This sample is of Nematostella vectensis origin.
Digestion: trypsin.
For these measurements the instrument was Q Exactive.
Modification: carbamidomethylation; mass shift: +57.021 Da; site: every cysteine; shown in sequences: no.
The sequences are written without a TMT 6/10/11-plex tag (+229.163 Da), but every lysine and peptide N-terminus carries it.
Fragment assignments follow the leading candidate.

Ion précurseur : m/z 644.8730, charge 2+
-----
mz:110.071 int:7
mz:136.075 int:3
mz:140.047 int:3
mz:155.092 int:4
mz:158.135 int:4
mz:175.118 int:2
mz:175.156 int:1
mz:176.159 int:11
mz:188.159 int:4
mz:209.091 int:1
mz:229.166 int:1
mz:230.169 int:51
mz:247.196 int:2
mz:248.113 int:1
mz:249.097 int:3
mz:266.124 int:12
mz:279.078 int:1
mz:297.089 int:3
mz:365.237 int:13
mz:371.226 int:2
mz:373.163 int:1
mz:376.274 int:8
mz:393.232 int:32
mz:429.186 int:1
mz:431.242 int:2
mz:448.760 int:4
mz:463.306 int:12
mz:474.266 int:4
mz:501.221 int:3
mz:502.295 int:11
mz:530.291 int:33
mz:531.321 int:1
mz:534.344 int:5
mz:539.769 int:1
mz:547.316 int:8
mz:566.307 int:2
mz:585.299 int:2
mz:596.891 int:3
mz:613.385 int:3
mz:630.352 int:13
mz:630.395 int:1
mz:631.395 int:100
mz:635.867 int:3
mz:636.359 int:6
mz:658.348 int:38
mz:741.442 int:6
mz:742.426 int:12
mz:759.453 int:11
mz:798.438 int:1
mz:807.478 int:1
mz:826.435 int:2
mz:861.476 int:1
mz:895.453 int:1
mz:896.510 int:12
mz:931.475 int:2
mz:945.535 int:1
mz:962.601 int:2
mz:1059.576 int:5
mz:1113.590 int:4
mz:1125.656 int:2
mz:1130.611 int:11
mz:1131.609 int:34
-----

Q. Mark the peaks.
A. imm. H = 110.07, imm. Y = 136.08, intact tag = 230.17, internal HQ = 266.12, a1 = 365.24, y5-H2O++ = 371.23, y1 = 376.27, b1 = 393.23, y6++ = 448.76, y2 = 463.31, a2 = 502.30, b2 = 530.29, y3 = 534.34, y4-H2O = 613.39, a3 = 630.35, y4 = 631.40, parent-H2O++ = 635.87, parent-NH3++ = 636.36, b3 = 658.35, y5-H2O = 741.44, y5-NH3 = 742.43, y5 = 759.45, a5 = 798.44, b5 = 826.44, b6-H2O = 895.45, y6 = 896.51

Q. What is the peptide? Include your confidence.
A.
1) YHQPASK 99%

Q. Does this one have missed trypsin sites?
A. None were missed.